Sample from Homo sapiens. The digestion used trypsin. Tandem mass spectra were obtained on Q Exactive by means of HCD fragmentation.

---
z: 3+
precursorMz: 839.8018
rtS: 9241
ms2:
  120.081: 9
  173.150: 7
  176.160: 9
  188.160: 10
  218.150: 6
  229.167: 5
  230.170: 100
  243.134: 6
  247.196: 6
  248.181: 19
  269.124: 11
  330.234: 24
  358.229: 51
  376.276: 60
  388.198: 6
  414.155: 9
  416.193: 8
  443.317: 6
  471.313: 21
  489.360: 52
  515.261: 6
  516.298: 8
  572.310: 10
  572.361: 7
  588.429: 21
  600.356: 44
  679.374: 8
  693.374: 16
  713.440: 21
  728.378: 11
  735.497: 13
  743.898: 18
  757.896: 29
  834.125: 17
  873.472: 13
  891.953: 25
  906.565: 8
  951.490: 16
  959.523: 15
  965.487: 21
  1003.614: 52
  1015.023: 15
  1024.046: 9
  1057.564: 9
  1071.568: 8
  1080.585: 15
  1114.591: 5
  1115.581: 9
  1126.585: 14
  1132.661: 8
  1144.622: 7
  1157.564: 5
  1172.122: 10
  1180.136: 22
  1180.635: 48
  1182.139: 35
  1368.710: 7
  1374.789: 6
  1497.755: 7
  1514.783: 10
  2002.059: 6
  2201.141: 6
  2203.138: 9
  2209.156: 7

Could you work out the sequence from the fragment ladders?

The precursor ion (m/z 839.8018, charge 3+) has a neutral mass of 2516.384 Da.

The y series is read from the C-terminus and starts from water plus a proton (19.018):
y1 376.276: +357.258 = K(+229.16)
y2 489.360: +113.084 = L/I
y3 588.429: +99.069 = V
y4 735.497: +147.068 = F
y6 906.565: +171.068 = possibly G + N
y7 1003.614: +97.049 = P
y8 1132.661: +129.047 = E
y10 1374.789: +242.128 = possibly E + L/I
Intact peptide (MH+) less the final y ion: 1142.60 = residues not identified by this step

b ions, from the N-terminus, starting at a proton (1.007):
b1 358.229: +357.222 = Q with the terminal +229.16
b2 471.313: +113.084 = L/I
b3 600.356: +129.043 = E
b4 713.440: +113.084 = L/I
b5 873.472: +160.032 = C(+57.02)
b(n) 1514.783: +641.311 = residues not identified by this step

Between the cleavages of b 873.472 and y 1374.789, by the precursor mass: 270.14 = possibly N + R

Result: [TMT6plex]-QLELC[Carbamidomethyl]<gap 270.14><gap 242.128>EP<gap 171.068>FVLK[TMT6plex], incomplete where a mass is shown. I and L are not distinguished.

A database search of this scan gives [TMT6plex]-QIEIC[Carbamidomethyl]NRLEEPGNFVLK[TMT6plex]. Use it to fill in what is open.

NR weighs 270.144, for the gap of 270.14.
LE weighs 242.127, for the gap of 242.128.
GN weighs 171.064, for the gap of 171.068.
Its calculated mass is 2516.383 Da, and the precursor gives 2516.384.

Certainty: 0.99
Ions assigned:
- 230.17: tag ion
- 376.28: y1
- 489.36: y2
- 1003.61: y7
- 358.23: b1
- 600.36: b3
- 757.90: b10^2
- 891.95: b13^2
- 330.23: a1
- 471.31: b2
- 713.44: b4
- 588.43: y3
- 965.49: b14^2
- 834.13: prec-NH3^3
- 693.37: b9^2
- 1080.59: y16^2
- 959.52: y14^2
- 1015.02: b15^2
- 1126.59: b7-NH3
- 873.47: b5
- 735.50: y4
- 269.12: internal-PGN
- 572.31: b7^2
- 1514.78: b10
- 1024.05: y15^2
- 120.08: imm(F)
- 906.57: y6
- 1132.66: y8
- 416.19: internal-PGNF
- 1071.57: b16^2
- 1497.76: b10-NH3
- 1368.71: b9-NH3
- 572.36: a3
- 515.26: internal-PGNFV
- 1374.79: y10
- 243.13: internal-IE
- 443.32: a2